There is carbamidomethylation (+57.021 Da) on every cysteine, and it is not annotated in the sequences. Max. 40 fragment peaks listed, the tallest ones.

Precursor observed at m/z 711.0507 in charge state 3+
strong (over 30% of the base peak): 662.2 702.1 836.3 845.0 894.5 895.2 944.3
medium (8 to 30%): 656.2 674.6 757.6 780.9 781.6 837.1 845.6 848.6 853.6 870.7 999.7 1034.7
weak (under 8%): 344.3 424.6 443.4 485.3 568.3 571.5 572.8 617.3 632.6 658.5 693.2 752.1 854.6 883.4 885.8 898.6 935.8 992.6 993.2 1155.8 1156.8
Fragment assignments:
y5	632.6
y7	848.6
y9	1034.7
y11^2	617.3
y12^2	674.6
y14^2	780.9
y15^2	845.0
y16^2	894.5
y17^2	944.3
y18^2	992.6
y18^3	662.2
b3	344.3
b4	443.4
b5	571.5
b8	898.6
b9^2	485.3
b13^2	693.2
a8	870.7
Rank 1: FPVVQNVNAQGETDK[Label:13C(6)15N(2)]EVIK[Label:13C(6)15N(2)]
Probability correct: 99%
Mods: a heavy SILAC label on K15 and a heavy SILAC label on K19
Calculated mass: 2130.1292 Da
Precursor error: +0.5 ppm
Matched intensity: 60%
Bond coverage: 12 of 18
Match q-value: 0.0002

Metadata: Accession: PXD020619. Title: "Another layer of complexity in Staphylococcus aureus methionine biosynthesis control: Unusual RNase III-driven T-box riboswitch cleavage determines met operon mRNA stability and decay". The sample under study is from Staphylococcus aureus subsp. aureus str. Newman. Proteins were cut into peptides with trypsin. The spectra were recorded with CID fragmentation. The fragment scans are low resolution (about ±0.5 m/z).